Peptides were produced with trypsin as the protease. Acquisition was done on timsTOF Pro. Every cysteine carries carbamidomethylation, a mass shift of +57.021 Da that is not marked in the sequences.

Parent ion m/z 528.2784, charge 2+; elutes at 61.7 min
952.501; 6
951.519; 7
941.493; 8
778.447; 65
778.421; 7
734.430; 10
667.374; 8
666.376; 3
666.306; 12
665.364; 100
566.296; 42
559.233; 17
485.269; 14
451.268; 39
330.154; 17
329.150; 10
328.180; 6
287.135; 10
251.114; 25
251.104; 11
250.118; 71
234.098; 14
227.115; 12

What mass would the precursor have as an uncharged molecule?
Applying (m/z − 1.00728) × 2 yields 1054.542 Da.

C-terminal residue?
Arginine [R].

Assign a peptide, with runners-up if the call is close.
1. NYIVDYLR (prob. 0.99)

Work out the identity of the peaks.
- a2, 250.12
- y3, 451.27
- y4, 566.30
- y5, 665.36
- y6, 778.45

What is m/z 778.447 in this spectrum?
m/z: 778.447 | Ion: y6 | Description: the last 6 residues (IVDYLR), charge 1+

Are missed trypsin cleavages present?
Count: 0.

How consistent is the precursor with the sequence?
Since the calculated m/z is 528.2796, the error works out to -2.4 ppm.